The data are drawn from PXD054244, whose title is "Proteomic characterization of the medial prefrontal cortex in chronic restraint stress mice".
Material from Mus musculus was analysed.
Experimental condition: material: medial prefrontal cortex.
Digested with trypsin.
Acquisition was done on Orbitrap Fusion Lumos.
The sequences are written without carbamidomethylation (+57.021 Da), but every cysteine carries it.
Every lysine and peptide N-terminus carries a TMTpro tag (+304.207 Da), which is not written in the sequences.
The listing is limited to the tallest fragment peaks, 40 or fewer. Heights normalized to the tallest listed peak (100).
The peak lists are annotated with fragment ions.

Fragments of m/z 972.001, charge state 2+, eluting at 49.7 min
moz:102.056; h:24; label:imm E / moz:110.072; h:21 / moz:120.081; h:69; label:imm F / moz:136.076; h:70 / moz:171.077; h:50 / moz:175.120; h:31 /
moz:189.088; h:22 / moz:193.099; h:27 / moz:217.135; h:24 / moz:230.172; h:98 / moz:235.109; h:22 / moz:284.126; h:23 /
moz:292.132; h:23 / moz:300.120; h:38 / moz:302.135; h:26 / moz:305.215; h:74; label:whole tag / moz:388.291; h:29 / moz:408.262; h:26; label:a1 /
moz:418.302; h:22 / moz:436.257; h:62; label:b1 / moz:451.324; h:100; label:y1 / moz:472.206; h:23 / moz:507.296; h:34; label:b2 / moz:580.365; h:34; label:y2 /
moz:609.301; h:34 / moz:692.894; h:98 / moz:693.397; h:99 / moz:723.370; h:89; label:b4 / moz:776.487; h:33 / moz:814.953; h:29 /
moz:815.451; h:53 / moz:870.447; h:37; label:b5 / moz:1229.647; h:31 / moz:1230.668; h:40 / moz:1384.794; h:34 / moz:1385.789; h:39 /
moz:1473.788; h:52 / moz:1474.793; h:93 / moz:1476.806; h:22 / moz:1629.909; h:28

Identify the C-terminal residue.
It is lysine (K).

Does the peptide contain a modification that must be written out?
No, none.

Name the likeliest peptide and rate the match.
MATDFFSCVEK [almost certain]

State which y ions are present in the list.
y1 and y2.

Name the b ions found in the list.
b1, b2, b4 and b5.

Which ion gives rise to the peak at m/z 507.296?
The peak at m/z 507.296 comes from b2, that is, the first 2 residues (MA), charge 1+.

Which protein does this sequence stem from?
Autophagy-related protein 2 homolog B (Atg2b, Q80XK6), residues 538 to 548.